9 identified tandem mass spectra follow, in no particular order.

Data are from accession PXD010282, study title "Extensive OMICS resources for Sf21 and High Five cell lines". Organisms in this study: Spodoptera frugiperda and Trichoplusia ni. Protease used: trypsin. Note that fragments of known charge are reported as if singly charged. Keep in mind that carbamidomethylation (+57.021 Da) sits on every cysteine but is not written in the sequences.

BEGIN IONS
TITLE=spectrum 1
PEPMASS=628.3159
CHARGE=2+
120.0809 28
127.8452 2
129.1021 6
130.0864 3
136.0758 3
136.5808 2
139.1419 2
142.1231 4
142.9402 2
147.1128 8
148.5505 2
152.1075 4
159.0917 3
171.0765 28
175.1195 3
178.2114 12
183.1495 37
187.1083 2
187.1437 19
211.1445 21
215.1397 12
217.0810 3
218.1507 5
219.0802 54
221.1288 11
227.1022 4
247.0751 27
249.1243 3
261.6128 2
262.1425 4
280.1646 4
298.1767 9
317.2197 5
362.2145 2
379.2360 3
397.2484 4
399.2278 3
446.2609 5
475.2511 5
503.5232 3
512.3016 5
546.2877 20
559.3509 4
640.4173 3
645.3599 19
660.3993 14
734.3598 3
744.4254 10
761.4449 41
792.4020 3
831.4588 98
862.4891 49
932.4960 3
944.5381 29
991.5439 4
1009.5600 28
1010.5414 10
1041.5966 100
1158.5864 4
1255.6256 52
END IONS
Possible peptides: {"DMFTTTLEVAK": "99%"}
Backbone bonds with an ion: 9 of 10
Interpreted peaks: {"y1": 147.1128, "y2": 218.1507, "y3": 317.2197, "y4": 446.2609, "y5": 559.3509, "y6": 660.3993, "y7": 761.4449, "y8": 862.4891, "y9": 1009.5600, "b2": 247.0751, "y1-H2O": 129.1021, "y1-NH3": 130.0864, "y7-NH3": 744.4254, "y9-H2O": 991.5439, "a2": 219.0802, "precursor": 1255.6256, "imm. F": 120.0809}

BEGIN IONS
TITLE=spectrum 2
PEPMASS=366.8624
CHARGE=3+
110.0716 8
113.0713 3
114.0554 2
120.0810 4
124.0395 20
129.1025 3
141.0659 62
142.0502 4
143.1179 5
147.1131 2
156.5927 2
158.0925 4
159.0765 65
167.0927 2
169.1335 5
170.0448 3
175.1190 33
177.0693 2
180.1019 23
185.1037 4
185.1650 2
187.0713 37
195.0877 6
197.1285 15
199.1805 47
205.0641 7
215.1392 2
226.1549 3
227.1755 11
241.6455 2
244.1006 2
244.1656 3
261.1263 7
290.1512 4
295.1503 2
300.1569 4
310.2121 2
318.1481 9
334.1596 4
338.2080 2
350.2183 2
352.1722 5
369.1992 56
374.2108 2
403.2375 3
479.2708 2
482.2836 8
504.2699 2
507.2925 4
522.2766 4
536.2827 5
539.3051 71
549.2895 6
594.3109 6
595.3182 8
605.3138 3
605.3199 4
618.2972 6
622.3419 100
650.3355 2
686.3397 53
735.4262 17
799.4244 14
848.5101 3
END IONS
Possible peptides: {"GELIM(+15.99)GIGHR": "99%"}
Backbone bonds with an ion: 8 of 9
Interpreted peaks: {"y1": 175.1190, "y2++": 156.5927, "y3": 369.1992, "y3++": 185.1037, "y4": 482.2836, "y4++": 241.6455, "y5": 539.3051, "y6": 686.3397, "y7": 799.4244, "b2": 187.0713, "b3": 300.1569, "y1-NH3": 158.0925, "y2-NH3": 295.1503, "y3-NH3": 352.1722, "y5-NH3": 522.2766, "y6-CH4SO": 622.3419, "y7-CH4SO": 735.4262, "y8-CH4SO": 848.5101, "a2": 159.0765, "GH-CO internal": 167.0927, "M(+15.99)G-CO internal": 177.0693, "GH internal": 195.0877, "LI-CO internal": 199.1805, "M(+15.99)G internal": 205.0641, "LI internal": 227.1755, "IM(+15.99) internal": 261.1263, "IM(+15.99)G internal": 318.1481, "LIM(+15.99) internal": 374.2108, "imm. H": 110.0716}

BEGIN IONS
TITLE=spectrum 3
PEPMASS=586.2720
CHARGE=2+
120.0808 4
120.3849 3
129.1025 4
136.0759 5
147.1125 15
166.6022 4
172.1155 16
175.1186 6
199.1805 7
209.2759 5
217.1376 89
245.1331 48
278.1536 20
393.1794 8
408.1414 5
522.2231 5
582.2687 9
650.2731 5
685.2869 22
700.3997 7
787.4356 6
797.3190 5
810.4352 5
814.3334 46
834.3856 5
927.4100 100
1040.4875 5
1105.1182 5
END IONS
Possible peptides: {"MLIEYEDMK": "99%"}
Backbone bonds with an ion: 8 of 8
Interpreted peaks: {"y1": 147.1125, "y2": 278.1536, "y3": 393.1794, "y4": 522.2231, "y5": 685.2869, "y6": 814.3334, "y7": 927.4100, "y8": 1040.4875, "b2": 245.1331, "y1-H2O": 129.1025, "a2": 217.1376, "YED internal": 408.1414, "imm. Y": 136.0759}

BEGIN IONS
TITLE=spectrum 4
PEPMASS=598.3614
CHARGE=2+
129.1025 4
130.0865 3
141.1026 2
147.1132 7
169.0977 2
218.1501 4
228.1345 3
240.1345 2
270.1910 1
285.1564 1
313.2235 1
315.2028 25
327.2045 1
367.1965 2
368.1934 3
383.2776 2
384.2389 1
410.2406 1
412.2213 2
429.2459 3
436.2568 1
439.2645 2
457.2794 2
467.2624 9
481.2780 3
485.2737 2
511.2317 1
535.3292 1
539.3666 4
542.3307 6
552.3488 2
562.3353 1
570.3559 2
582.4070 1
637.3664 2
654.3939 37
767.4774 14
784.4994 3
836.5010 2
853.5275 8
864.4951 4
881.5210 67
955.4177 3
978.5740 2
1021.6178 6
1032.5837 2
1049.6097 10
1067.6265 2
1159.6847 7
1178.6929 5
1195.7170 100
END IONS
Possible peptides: {"RIIGVDINPAK": "99%"}
Backbone bonds with an ion: 8 of 10; Source protein: S-(hydroxymethyl)glutathione dehydrogenase (LOC113497863, A0A7E5VYK9)
Interpreted peaks: {"y1": 147.1132, "y2": 218.1501, "y3": 315.2028, "y4": 429.2459, "y5": 542.3307, "b2": 270.1910, "b3": 383.2776, "b5": 539.3666, "b6": 654.3939, "b7": 767.4774, "b7++": 384.2389, "b8": 881.5210, "b9": 978.5740, "b10": 1049.6097, "y1-H2O": 129.1025, "y1-NH3": 130.0865, "y4-NH3": 412.2213, "b6-NH3": 637.3664, "b8-NH3": 864.4951, "b9-NH3++": 481.2780, "b10-NH3": 1032.5837, "a8": 853.5275, "a10": 1021.6178, "precursor": 1195.7170, "PA-CO internal": 141.1026, "PA internal": 169.0977, "IN internal": 228.1345}

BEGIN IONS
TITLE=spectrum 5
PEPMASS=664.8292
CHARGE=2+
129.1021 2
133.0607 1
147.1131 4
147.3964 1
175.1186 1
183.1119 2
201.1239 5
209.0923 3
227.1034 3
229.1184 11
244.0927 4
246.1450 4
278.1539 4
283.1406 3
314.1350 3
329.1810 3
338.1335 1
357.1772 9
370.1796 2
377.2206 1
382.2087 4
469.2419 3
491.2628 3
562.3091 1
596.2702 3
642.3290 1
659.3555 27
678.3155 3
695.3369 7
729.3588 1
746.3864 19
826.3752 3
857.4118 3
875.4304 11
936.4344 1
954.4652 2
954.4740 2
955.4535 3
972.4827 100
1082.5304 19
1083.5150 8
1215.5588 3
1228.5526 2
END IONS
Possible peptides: {"LDQPESPANVMK": "99%"}
Backbone bonds with an ion: 10 of 11; Source protein: BSD domain-containing protein 1-like isoform X1 (LOC113494192, A0A7E5VJ28)
Interpreted peaks: {"y1": 147.1131, "y2": 278.1539, "y3": 377.2206, "y4": 491.2628, "y6": 659.3555, "y7": 746.3864, "y8": 875.4304, "y9": 972.4827, "y11": 1215.5588, "b2": 229.1184, "b3": 357.1772, "y1-H2O": 129.1021, "y6-NH3": 642.3290, "y7-NH3": 729.3588, "y8-H2O": 857.4118, "y9-H2O": 954.4740, "y9-NH3": 955.4535, "y10-H2O": 1082.5304, "y10-NH3": 1083.5150, "a2": 201.1239, "a3": 329.1810, "PE-H2O internal": 209.0923, "PE internal": 227.1034, "DQ internal": 244.0927, "PAN internal": 283.1406, "PES internal": 314.1350, "PANV internal": 382.2087, "PESPAN internal": 596.2702}

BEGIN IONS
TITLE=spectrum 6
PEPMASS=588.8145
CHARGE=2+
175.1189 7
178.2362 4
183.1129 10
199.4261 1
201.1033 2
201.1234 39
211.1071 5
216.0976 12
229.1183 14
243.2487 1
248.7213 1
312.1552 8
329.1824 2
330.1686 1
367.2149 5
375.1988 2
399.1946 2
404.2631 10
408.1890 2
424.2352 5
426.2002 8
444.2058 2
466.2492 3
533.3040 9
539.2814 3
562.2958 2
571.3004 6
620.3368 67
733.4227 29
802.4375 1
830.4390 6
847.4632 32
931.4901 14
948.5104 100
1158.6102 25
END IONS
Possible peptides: {"EVTNLSETKR": "99%"}
Backbone bonds with an ion: 7 of 9; Source protein: Deoxyuridine 5'-triphosphate nucleotidohydrolase (LOC113499695, A0A7E5W6C9)
Interpreted peaks: {"y1": 175.1189, "y3": 404.2631, "y4": 533.3040, "y5": 620.3368, "y6": 733.4227, "y6++": 367.2149, "y7": 847.4632, "y7++": 424.2352, "y8": 948.5104, "b2": 229.1183, "b3": 330.1686, "b4": 444.2058, "y7-NH3": 830.4390, "y8-NH3": 931.4901, "y8-NH3++": 466.2492, "b2-H2O": 211.1071, "b3-H2O": 312.1552, "b4-H2O": 426.2002, "b5-H2O": 539.2814, "a2": 201.1234, "TN internal": 216.0976, "TNL internal": 329.1824}

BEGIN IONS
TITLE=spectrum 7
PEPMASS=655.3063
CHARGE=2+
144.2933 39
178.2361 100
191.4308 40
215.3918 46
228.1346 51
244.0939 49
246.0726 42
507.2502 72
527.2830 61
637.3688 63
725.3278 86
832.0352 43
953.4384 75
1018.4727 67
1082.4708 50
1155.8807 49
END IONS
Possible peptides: {"INEDIAM(+15.99)SSSAR": "90%"}
Backbone bonds with an ion: 4 of 11; Source protein: Nuclear pore complex protein Nup153 (LOC113506133, A0A7E5WVF1)
Interpreted peaks: {"y5": 507.2502, "y7": 725.3278, "y9": 953.4384, "y10": 1082.4708, "b2": 228.1346}

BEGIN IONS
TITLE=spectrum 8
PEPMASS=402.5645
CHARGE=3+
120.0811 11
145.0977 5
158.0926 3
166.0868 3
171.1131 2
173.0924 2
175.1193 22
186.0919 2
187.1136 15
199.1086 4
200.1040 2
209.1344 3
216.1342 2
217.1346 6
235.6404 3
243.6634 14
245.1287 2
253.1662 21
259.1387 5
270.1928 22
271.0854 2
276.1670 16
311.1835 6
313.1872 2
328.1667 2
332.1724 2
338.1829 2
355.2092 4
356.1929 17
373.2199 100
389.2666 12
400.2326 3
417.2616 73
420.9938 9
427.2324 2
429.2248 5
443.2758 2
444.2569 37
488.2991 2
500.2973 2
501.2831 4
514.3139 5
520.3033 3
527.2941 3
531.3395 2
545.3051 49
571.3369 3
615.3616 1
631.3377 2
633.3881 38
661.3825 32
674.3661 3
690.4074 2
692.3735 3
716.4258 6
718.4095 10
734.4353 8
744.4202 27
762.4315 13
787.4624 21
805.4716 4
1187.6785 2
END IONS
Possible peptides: {"LRFPFTAPTR": "99%"}
Backbone bonds with an ion: 8 of 9; Source protein: Large ribosomal subunit protein eL14 (LOC113496656, A0A7E5VUD1)
Interpreted peaks: {"y1": 175.1193, "y2": 276.1670, "y3": 373.2199, "y3++": 187.1136, "y4": 444.2569, "y5": 545.3051, "y6": 692.3735, "b2": 270.1928, "b3": 417.2616, "b3++": 209.1344, "b4": 514.3139, "b5": 661.3825, "b6": 762.4315, "y1-NH3": 158.0926, "y2-NH3": 259.1387, "y3-H2O": 355.2092, "y3-NH3": 356.1929, "y4-NH3": 427.2324, "y5-H2O": 527.2941, "y6-H2O": 674.3661, "b2-NH3": 253.1662, "b3-NH3": 400.2326, "b6-H2O": 744.4202, "a3": 389.2666, "a5": 633.3881, "a6": 734.4353, "TA-CO internal": 145.0977, "PT-CO internal": 171.1131, "TA internal": 173.0924, "PT internal": 199.1086, "FP-CO internal": 217.1346, "FP internal": 245.1287, "imm. F": 120.0811}

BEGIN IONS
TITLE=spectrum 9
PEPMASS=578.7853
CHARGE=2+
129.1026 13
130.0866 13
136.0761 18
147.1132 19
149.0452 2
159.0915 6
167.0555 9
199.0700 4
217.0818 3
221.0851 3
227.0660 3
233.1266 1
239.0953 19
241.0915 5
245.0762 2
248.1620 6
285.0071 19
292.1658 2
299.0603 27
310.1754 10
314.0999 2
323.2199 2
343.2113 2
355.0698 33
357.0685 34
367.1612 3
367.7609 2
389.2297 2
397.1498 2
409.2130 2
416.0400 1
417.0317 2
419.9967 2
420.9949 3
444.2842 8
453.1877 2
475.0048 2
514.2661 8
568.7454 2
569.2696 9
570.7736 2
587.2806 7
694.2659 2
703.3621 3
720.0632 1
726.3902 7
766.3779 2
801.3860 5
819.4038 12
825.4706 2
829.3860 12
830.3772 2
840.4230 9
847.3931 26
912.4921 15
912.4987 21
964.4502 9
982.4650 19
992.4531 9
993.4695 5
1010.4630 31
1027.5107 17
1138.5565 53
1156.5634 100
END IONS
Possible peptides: {"EDSVRPYYK": "99%"}
Backbone bonds with an ion: 7 of 8
Interpreted peaks: {"y1": 147.1132, "y2": 310.1754, "y5": 726.3902, "y6": 825.4706, "y7": 912.4921, "y8": 1027.5107, "y8++": 514.2661, "b2": 245.0762, "b5": 587.2806, "b7": 847.3931, "b8": 1010.4630, "y1-H2O": 129.1026, "y1-NH3": 130.0866, "y2-H2O": 292.1658, "b2-H2O": 227.0660, "b3-H2O": 314.0999, "b5-H2O": 569.2696, "b7-H2O": 829.3860, "b7-NH3": 830.3772, "b8-H2O": 992.4531, "a2": 217.0818, "a7": 819.4038, "a8": 982.4650, "precursor": 1156.5634, "SVR internal": 343.2113, "imm. Y": 136.0761}